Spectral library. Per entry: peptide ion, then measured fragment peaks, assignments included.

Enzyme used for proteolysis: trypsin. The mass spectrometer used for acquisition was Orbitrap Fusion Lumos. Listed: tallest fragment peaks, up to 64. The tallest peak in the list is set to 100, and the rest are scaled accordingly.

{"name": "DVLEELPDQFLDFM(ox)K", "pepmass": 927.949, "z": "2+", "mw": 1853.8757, "Mz": [1156.53, 187.11, 215.10, 243.13, 298.14, 372.18, 716.32, 341.14, 227.10, 328.18, 178.30, 669.32, 1269.61, 1273.59, 556.24, 259.09, 215.14, 457.23, 488.21, 278.15, 816.38, 573.30, 441.21, 1398.67, 175.12, 601.30, 199.11, 227.17, 213.09, 1059.48, 487.21, 199.18, 1078.63, 1126.50, 201.12, 169.10, 670.30, 233.16, 245.08, 355.16, 879.40, 411.22, 944.45, 243.11, 586.27, 425.22, 211.14, 244.09, 282.18, 845.43, 403.43, 173.13, 851.40, 283.16, 244.16, 1847.58, 229.12, 212.10, 405.17, 1458.69, 228.13, 186.12, 335.14, 249.82], "height": [100.0, 51.2, 49.2, 44.0, 37.0, 35.4, 33.3, 32.9, 31.6, 31.6, 29.4, 25.4, 23.7, 23.7, 22.9, 19.7, 19.0, 18.8, 18.6, 18.4, 17.4, 17.2, 16.0, 15.8, 15.3, 14.9, 13.9, 13.6, 13.5, 12.7, 12.5, 12.1, 11.7, 11.5, 11.5, 11.2, 11.1, 11.1, 10.5, 9.9, 9.9, 9.8, 9.7, 9.4, 9.3, 9.2, 9.0, 8.8, 8.7, 8.7, 8.7, 8.6, 8.5, 8.5, 8.4, 8.2, 8.2, 8.1, 8.1, 8.0, 7.9, 7.6, 7.5, 7.4], "annotation": ["y9", "a2", "b2", "", "", "int LEE", "int PDQFLD", "int PDQ", "", "b3", "", "y5", "y10", "", "y4", "", "", "b4", "int PDQF", "", "y6", "", "y3", "y11", "", "int PDQFL", "", "", "", "y8", "", "", "", "", "", "", "", "", "", "", "", "", "y7", "", "b5", "", "", "", "", "", "", "", "", "", "", "", "", "", "", "", "", "", "", ""]}
Match probability: 99%

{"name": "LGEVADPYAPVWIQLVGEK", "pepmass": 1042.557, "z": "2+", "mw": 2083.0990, "Mz": [1168.67, 300.15, 286.14, 1499.82, 550.26, 171.11, 383.21, 737.43, 972.55, 332.16, 187.07, 175.12, 786.47, 261.12, 624.35, 183.11, 673.38, 312.16, 399.22, 819.43, 233.13, 333.17, 714.36, 496.29, 197.13, 432.25, 242.15, 357.18, 1239.71, 371.23, 955.51, 229.12, 827.45, 836.50, 656.35, 663.35, 201.12, 570.25, 1629.81, 169.13, 585.29, 545.33, 1026.45, 1615.85, 200.14, 258.11, 268.16, 1068.58, 325.19, 1167.65, 376.15, 326.17, 1240.69, 226.12, 486.21, 425.24, 655.37, 272.16, 640.38, 947.47, 442.19, 228.13, 159.09, 313.15], "height": [100.0, 94.7, 72.3, 63.7, 59.2, 58.3, 47.9, 40.7, 40.4, 40.4, 36.9, 34.5, 32.8, 31.9, 31.8, 31.6, 30.3, 29.9, 27.1, 26.8, 26.4, 25.7, 24.9, 24.3, 23.6, 23.6, 23.4, 23.0, 21.0, 20.3, 20.1, 18.7, 18.1, 18.0, 17.6, 17.2, 16.5, 16.4, 16.2, 16.0, 15.8, 15.8, 15.4, 15.3, 15.2, 15.2, 15.0, 14.9, 14.7, 14.5, 13.9, 13.8, 13.5, 12.6, 12.3, 12.0, 11.6, 11.4, 11.0, 10.9, 10.8, 10.8, 10.7, 10.7], "annotation": ["y10", "b3", "int GEV", "y13", "", "b2", "int PVW", "int PVWIQL", "y8", "int PYA", "", "", "y7", "", "int PVWIQ", "", "y6", "", "b4", "", "", "y3", "int PYAPVW", "int PVWI", "", "y4", "", "int GEVA", "y11", "a4", "y8-NH3", "", "", "", "", "", "", "", "", "", "b6", "y5", "", "", "", "", "int APV", "", "", "", "int DPY", "", "", "", "", "", "y6-H2O", "a3", "", "", "", "", "immonium W", ""]}
Match probability: 99%

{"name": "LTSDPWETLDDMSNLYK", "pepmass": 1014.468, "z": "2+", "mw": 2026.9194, "Mz": [1514.76, 1199.57, 1314.66, 1328.60, 284.14, 256.14, 512.24, 985.42, 457.25, 1098.52, 871.45, 215.14, 413.18, 1413.74, 187.14, 870.39, 1611.72, 1313.66, 310.18, 228.13, 204.08, 1084.61, 197.13, 397.21, 755.37, 1513.80, 971.53, 171.11, 159.09, 624.33, 316.16, 440.22, 724.39, 496.23, 234.14, 175.12, 611.30, 244.09, 800.42, 837.47, 235.11, 1565.80, 201.12, 1470.76, 417.19, 558.31, 671.39, 426.20, 399.18, 242.15, 740.34, 226.12, 672.38, 993.56, 351.20, 513.26, 465.96, 1008.52, 1315.68, 227.17, 862.44, 279.86, 185.32, 168.68], "height": [100.0, 73.0, 52.3, 48.2, 45.8, 42.4, 41.7, 41.4, 40.5, 38.8, 38.7, 36.9, 35.8, 31.2, 30.7, 29.3, 28.3, 27.3, 27.3, 27.1, 24.5, 24.1, 23.1, 23.0, 23.0, 22.2, 21.3, 21.0, 21.0, 20.9, 20.1, 19.9, 19.7, 19.1, 18.8, 18.7, 18.1, 17.9, 17.2, 17.0, 16.9, 16.8, 16.4, 16.2, 15.6, 15.5, 15.5, 15.2, 15.1, 14.9, 14.4, 14.4, 14.2, 14.1, 13.8, 13.5, 13.5, 13.4, 13.3, 13.0, 11.9, 10.7, 9.9, 9.9], "annotation": ["", "y10", "", "y11", "", "", "", "y8", "", "y9", "", "b2", "int PWE", "", "a2", "y7", "y13", "", "y2", "", "", "", "b2-H2O", "", "y6", "", "", "", "immonium W", "y5", "", "", "", "b5-H2O", "", "", "", "", "", "", "", "", "", "", "", "", "", "", "b4-H2O", "", "", "", "", "", "", "", "", "", "", "", "", "", "", ""]}
Match probability: 99%